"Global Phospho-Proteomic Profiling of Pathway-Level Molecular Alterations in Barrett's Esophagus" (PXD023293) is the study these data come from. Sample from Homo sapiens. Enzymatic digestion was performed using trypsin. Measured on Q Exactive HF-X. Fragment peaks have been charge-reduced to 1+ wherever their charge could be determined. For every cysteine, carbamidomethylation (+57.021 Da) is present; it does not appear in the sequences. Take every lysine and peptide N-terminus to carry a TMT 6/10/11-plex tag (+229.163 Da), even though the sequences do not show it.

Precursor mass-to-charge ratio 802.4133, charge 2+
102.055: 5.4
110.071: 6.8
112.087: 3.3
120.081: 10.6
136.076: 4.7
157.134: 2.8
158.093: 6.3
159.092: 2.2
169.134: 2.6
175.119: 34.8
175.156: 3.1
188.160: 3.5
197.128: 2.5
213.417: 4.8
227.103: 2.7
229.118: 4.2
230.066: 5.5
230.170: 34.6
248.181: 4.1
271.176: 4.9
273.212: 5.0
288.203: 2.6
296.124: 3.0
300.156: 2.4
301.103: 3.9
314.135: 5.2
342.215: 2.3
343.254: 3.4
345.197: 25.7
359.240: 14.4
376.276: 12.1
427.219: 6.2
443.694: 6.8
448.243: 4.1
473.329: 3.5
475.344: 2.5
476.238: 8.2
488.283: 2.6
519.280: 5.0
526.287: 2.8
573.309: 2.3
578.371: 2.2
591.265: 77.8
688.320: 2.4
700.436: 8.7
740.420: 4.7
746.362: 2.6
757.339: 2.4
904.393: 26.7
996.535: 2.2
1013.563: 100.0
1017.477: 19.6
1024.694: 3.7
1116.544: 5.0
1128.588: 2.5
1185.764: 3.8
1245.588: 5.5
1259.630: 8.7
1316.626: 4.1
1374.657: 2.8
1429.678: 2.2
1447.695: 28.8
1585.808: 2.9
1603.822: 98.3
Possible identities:
* DMDPSELVEALR	very strong, 99%
Calculated mass: 1602.8126 Da | Precursor mass error: -0.4 ppm | Matched intensity: 78% | Bonds covered: 10 of 11 | Protein match: Potassium-transporting ATPase alpha chain 1 (ATP4A, P20648) | Residues: 683-694 | Precursor neutral mass: 1602.812 Da
Assignments: 175.12 = y1, 288.20 = y2, 359.24 = y3, 488.28 = y4, 700.44 = y6, 1013.56 = y9, 1128.59 = y10, 1259.63 = y11, 345.20 = b1, 476.24 = b2, 591.27 = b3, 688.32 = b4, 904.39 = b6, 1017.48 = b7, 1116.54 = b8, 1245.59 = b9, 1316.63 = b10, 158.09 = y1-NH3, 271.18 = y2-NH3, 342.22 = y3-NH3, 996.54 = y9-NH3, 757.34 = b5-H2O, 448.24 = a2, 1603.82 = p, 229.12 = VE internal, 296.12 = PSE-H2O internal, 300.16 = VEA internal, 314.14 = PSE internal, 427.22 = PSEL internal, 526.29 = PSELV internal, 102.06 = imm(E), 112.09 = imm(R-NH3), 230.17 = whole tag